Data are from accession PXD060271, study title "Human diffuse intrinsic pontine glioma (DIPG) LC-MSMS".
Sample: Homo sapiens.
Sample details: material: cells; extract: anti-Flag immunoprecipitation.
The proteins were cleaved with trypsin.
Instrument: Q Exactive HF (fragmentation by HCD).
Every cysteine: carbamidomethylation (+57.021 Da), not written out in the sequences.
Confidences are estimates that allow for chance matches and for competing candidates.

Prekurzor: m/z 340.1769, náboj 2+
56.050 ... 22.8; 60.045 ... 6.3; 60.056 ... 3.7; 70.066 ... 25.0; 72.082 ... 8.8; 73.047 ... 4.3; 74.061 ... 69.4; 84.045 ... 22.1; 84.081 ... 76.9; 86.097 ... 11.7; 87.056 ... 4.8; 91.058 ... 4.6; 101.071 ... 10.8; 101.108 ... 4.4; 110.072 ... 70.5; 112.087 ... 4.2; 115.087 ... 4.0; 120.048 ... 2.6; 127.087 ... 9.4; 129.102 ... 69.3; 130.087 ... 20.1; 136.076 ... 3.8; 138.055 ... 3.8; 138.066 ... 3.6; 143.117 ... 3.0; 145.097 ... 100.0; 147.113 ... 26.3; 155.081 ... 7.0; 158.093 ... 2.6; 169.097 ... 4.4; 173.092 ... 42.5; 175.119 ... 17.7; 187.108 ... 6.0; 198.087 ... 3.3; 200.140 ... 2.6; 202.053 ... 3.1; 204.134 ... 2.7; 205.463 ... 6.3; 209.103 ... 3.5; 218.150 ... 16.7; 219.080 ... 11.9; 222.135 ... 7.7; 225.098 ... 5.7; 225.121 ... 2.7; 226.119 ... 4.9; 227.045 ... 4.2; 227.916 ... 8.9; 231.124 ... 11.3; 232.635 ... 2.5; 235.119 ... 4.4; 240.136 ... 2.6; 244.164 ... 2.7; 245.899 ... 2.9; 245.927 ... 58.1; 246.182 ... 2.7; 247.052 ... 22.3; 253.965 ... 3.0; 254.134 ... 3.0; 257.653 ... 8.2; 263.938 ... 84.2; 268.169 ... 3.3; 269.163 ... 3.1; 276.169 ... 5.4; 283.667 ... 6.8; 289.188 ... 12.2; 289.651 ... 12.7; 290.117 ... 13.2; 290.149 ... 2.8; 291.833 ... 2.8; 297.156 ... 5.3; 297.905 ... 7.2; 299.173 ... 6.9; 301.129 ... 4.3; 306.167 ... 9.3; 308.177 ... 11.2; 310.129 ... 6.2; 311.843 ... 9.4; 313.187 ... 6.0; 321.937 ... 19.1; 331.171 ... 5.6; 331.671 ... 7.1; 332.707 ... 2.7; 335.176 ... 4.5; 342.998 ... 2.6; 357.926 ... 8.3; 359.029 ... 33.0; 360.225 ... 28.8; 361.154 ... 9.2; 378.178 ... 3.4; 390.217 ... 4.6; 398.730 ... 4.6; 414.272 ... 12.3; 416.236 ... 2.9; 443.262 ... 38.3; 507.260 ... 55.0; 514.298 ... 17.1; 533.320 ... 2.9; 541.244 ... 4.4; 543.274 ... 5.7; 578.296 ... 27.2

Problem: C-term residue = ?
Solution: Lysine (K)

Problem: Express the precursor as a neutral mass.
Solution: Taking the proton mass 1.00728 off the m/z and then multiplying by 2 gives 678.339 Da.

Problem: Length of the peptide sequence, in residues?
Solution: 7 residues in total.

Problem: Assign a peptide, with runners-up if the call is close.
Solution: TAM[+15.9949]AAAK (0.99)

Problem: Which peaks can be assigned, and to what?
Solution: 74.061 a1, 84.081 imm. K-NH3, 101.108 imm. K, 129.102 y1-H2O, 130.087 y1-NH3, 145.097 a2, 147.113 y1, 155.081 b2-H2O, 173.092 b2, 200.140 y2-H2O, 218.150 y2, 222.135 y5-CH4SO²⁺, 254.134 y5²⁺, 257.653 y6-CH4SO²⁺, 289.188 y3, 289.651 y6²⁺, 290.117 int(AM[+15.9949]A), 308.177 parent-CH4SO²⁺, 331.171 parent-H2O²⁺, 360.225 y4, 361.154 int(AM[+15.9949]AA), 443.262 y5-CH4SO, 507.260 y5, 514.298 y6-CH4SO, 578.296 y6

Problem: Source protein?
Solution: Large ribosomal subunit protein eL24 (RPL24, P83731), residues 125 to 131.

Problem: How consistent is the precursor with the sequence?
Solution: Computed m/z 340.1758, giving +3.2 ppm error.

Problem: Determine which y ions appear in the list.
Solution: y1, y2, y3, y4, y5 and y6.

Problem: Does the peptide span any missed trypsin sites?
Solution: There are none.